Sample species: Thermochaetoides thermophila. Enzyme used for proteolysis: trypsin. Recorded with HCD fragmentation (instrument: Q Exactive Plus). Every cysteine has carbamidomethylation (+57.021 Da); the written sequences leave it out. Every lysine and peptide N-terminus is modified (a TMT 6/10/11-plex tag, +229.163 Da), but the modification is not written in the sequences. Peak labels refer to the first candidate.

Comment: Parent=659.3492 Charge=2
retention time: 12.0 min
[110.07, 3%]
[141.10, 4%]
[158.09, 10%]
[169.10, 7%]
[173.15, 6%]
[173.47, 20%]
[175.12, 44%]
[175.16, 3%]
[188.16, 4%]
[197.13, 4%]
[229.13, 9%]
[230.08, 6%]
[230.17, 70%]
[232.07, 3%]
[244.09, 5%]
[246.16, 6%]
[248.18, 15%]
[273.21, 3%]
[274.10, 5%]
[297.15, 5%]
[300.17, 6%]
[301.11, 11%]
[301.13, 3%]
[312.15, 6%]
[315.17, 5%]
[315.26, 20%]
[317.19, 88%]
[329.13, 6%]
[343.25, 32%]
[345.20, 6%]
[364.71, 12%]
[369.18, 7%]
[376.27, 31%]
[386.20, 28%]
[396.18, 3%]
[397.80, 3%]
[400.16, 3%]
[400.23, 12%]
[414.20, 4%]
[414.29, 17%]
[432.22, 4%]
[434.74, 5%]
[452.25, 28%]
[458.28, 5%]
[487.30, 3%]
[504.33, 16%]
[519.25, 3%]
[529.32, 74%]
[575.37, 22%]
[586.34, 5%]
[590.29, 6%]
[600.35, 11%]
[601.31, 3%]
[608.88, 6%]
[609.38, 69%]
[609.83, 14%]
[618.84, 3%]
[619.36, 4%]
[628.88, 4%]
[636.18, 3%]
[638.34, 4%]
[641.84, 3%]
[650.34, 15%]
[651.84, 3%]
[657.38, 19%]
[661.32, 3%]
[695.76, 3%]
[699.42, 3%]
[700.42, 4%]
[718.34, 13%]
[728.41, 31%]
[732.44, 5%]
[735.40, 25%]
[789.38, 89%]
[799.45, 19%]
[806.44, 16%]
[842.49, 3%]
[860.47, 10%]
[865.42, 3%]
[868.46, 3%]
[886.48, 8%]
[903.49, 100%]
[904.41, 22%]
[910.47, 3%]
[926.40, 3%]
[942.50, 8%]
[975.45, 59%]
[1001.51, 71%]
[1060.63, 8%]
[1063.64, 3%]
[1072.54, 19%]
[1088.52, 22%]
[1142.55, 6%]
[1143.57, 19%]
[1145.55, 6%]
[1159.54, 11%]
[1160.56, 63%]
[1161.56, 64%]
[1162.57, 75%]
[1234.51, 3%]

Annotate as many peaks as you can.
y1 at 175.12, y2 at 246.16, y3 at 317.19, y4 at 432.22, y5 at 519.25, y6 at 590.29, y7 at 661.32, y8 at 718.34, y9 at 789.38, y10 at 904.41, y11 at 975.45, b1 at 343.25, b2 at 414.29, b3 at 529.32, b4 at 600.35, b5 at 657.38, b6 at 728.41, b7 at 799.45, b8 at 886.48, b9 at 1001.51, b10 at 1072.54, y1-17 at 158.09, y2-17 at 229.13, y3-17 at 300.17, b8-18 at 868.46, a1 at 315.26, a6 at 700.42, precursor-18(2+) at 650.34, int(DAG) at 244.09, int(ASD) at 274.10, cleaved tag at 230.17

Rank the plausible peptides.
1) LADAGAASDAAR (confident)

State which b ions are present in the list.
b1, b2, b3, b4, b5, b6, b7, b8, b9 and b10.

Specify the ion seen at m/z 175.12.
That peak, m/z 175.12, is y1: the last residue (R), charge 1+.